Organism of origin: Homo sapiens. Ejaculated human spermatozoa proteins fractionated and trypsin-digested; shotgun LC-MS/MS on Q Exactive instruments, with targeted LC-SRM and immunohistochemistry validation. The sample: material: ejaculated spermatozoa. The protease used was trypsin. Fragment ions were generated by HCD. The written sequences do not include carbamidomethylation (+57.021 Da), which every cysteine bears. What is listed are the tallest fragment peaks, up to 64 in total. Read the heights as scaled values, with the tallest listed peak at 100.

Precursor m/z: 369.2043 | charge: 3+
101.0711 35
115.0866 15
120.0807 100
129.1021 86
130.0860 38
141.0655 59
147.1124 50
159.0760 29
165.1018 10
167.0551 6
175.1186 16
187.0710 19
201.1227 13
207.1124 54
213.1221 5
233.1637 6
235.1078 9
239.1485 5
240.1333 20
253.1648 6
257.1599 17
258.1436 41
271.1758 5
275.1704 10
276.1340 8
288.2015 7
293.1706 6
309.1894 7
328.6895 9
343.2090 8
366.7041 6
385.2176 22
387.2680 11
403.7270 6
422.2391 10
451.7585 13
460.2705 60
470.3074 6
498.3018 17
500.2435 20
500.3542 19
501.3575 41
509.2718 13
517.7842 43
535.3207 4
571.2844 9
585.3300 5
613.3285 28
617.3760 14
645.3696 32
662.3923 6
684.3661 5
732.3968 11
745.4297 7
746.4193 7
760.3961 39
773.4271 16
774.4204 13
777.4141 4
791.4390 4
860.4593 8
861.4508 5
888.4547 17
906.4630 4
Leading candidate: ADLRDLFQK (very high, 99%)
Modified residues: none
Precursor mass error: -1.5 ppm
Explained intensity: 53%
Cleavages seen: 7 of 8
Source protein: Carnitine O-palmitoyltransferase 1, muscle isoform (CPT1B, Q92523)
Protein positions: 627-635
Species: Homo sapiens
Assignments:
y1	147.1124
y2	275.1704
y3	422.2391
y4	535.3207
y6^2	403.7270
y7^2	460.2705
y8^2	517.7842
b2	187.0710
b5	571.2844
b6	684.3661
y1-H2O	129.1021
y1-NH3	130.0860
y2-H2O	257.1599
y2-NH3	258.1436
y7-NH3^2	451.7585
y8-NH3^2	509.2718
a2	159.0760
DLR internal	385.2176
LRDL internal	498.3018
DLRD internal	500.2435
immonium Q	101.0711
immonium F	120.0807